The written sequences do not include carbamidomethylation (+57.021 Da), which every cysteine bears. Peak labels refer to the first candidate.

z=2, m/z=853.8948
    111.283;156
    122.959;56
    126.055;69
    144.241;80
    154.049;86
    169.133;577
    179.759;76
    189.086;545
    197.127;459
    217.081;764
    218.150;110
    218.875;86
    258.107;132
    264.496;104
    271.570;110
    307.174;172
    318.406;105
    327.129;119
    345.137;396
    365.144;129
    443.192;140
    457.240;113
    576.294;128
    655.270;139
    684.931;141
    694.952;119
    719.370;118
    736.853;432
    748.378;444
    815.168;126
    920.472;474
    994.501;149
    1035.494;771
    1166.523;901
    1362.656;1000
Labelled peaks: 218.15 -> y2+; 576.29 -> y5+; 748.38 -> y7+; 920.47 -> y9+; 1035.49 -> y10+; 1166.52 -> y11+; 1362.66 -> y13+; 217.08 -> b2+; 345.14 -> b3+; 457.24 -> y4-H2O+; 736.85 -> y14-H2O++; 327.13 -> b3-H2O+; 655.27 -> b6-NH3+; 189.09 -> a2+; 169.13 -> internal PV-CO; 197.13 -> internal PV; 258.11 -> internal EQ; 443.19 -> internal PVMD
Call: SEQPVMDTATATEQAK
Assignment confidence: 99%
Runners-up: none close
Formula: C69H115N19O29S
Precursor error: -4.6 ppm
Share of listed intensity explained: 80%
Protein match: Negative elongation factor E (NELFE, P18615)
Position in protein: 51-66
Species: Homo sapiens
Neutral mass: 1705.775 Da

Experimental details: Sample source (organism): Homo sapiens. The fragmentation method was HCD.